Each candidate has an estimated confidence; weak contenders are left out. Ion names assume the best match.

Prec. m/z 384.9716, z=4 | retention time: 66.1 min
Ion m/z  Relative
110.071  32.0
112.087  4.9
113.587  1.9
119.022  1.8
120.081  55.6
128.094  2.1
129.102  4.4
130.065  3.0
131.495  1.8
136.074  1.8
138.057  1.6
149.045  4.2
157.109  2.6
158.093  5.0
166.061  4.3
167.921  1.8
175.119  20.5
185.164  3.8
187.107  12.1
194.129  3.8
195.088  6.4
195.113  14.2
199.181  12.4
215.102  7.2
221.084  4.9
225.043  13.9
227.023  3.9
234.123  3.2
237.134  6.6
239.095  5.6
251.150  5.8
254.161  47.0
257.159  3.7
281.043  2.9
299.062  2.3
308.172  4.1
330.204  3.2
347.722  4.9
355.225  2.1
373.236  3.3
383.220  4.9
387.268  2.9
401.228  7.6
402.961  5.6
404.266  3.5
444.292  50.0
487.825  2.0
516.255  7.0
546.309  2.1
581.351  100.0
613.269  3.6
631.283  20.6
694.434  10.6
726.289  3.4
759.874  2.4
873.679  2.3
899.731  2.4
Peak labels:
y1 +R: 175.119
y3 +LV: 387.268
y4 +G: 444.292
y5 +H: 581.351
y6 +I: 694.434
y6++: 347.722
y7++ +L: 404.266
b2 +RP: 254.161
b3 +F: 401.228
b4 +D: 516.255
b5 +D: 631.283
y1-H2O: 157.109
y1-NH3: 158.093
y2-NH3: 257.159
b2-NH3: 237.134
b3-H2O: 383.220
b5-H2O: 613.269
a3: 373.236
int(DV-CO): 187.107
int(HG): 195.088
int(DV): 215.102
int(IH): 251.150
int(IHG): 308.172
immonium H: 110.071
immonium R-NH3: 112.087
immonium F: 120.081
Top hit: RPFDDVLIHGLVR (99%)
Modified residues: none; Monoisotopic mass: 1535.8572 Da; Bonds covered: 10 of 12; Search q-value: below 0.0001; Observed mass: 1535.857 Da

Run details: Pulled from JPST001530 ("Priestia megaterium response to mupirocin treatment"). The sample was prepared from Priestia megaterium NBRC 15308 = ATCC 14581. Experimental condition: strain: NBRC 15308 (ATCC 14581). Protease used: trypsin. The measurements were made on Q Exactive.